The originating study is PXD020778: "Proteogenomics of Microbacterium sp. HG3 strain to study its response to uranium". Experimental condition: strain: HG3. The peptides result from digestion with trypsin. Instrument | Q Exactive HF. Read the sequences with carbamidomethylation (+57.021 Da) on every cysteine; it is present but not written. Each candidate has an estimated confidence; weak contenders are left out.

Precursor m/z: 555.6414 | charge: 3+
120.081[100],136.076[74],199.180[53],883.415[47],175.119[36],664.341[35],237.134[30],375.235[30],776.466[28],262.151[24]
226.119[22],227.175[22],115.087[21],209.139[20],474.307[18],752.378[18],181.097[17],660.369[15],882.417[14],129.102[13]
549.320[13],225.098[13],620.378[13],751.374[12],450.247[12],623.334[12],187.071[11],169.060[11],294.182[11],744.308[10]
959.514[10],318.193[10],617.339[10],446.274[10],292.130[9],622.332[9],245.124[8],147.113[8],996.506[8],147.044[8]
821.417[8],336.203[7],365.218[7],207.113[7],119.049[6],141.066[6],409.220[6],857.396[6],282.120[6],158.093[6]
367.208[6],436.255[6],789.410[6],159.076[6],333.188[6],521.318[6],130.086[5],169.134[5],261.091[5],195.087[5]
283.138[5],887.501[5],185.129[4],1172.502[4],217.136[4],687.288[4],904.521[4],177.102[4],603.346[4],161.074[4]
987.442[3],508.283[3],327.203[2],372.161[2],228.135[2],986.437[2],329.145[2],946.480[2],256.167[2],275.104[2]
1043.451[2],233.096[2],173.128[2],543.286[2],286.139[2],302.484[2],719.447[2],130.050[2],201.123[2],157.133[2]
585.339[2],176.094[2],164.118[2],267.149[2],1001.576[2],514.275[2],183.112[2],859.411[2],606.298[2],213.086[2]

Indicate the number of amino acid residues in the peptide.
It has 17 residues.

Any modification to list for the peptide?
None.

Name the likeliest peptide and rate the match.
HVVGGVDPQGVALAAFK
Probability correct: 99%

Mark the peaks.
Imm-F: 120.081
y1-H2O: 129.102
y1-NH3: 130.086
y1: 147.113
y3(2+): 183.112
a2: 209.139
int GVA: 228.135
b2: 237.134
int VVG: 256.167
int PQG: 283.138
y2: 294.182
b3-H2O: 318.193
int ALAA: 327.203
int GGVD: 329.145
b3: 336.203
y3: 365.218
y4: 436.255
b5: 450.247
b11-H2O(2+): 514.275
a6: 521.318
b6: 549.320
y6-NH3: 603.346
y6: 620.378
b7: 664.341
y7: 719.447
y8: 776.466
y9-NH3: 887.501
y9: 904.521
b10: 946.480
y10: 1001.576
Probably mixed in: LLMENVSFR, 2+, precursor 554.80. Ions: y1 175.119, b2 227.175, y3 409.220, y5 622.332, y6 751.374, y7 882.417